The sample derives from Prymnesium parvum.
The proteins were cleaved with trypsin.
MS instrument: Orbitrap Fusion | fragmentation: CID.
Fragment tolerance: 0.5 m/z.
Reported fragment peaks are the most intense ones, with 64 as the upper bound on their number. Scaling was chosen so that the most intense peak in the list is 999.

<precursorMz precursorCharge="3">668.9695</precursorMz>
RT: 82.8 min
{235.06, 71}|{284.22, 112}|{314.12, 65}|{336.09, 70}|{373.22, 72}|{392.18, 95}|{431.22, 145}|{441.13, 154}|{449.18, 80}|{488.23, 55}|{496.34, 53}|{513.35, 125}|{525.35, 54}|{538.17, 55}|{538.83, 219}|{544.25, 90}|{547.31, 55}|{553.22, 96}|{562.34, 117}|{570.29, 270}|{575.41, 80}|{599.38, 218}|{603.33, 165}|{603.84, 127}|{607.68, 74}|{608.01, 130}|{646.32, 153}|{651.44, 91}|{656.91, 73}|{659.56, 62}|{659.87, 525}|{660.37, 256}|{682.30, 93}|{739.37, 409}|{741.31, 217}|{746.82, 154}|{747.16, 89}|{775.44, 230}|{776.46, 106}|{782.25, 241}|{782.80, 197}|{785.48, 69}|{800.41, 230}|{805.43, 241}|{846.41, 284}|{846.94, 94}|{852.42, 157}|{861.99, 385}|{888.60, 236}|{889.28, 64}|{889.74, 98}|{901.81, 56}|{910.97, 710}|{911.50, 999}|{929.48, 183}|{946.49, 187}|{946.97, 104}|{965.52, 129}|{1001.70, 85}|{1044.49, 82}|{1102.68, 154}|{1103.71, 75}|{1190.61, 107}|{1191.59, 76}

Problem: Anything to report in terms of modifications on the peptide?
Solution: No, none.

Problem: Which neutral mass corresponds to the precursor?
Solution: 2003.887 Da, found by subtracting 1.00728 from the m/z and multiplying the difference by 3.

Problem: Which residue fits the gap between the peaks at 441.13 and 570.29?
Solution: Gap of 129.16 observed, consistent with residue mass 129.04 for glutamate (E).

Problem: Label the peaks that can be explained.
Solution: {"441.13": "y3", "570.29": "y4", "800.41": "y6", "929.48": "y7", "1044.49": "y8", "682.30": "y10^2+", "746.82": "y11^2+", "846.41": "y13^2+", "910.97": "y14^2+", "607.68": "y14^3+", "946.49": "y15^2+", "314.12": "b3", "513.35": "b5", "538.83": "b9^2+", "603.33": "b10^2+", "553.22": "y4-NH3", "651.44": "y5-H2O", "496.34": "b5-NH3", "659.87": "b11-H2O^2+", "782.25": "y12^2+ or y6-H2O"}

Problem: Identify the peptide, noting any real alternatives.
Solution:
1) LAEQAERYDEMVEYMK 0.99

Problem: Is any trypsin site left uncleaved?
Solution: Yes; the enzyme missed 1, after R7.

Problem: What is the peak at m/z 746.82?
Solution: m/z 746.82 is y11^2+: the last 11 residues (ERYDEMVEYMK), charge 2+.

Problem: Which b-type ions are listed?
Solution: b3, b5, b9 and b10.

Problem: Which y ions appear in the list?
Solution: y3, y4, y6, y7, y8, y10, y11, y13, y14 and y15.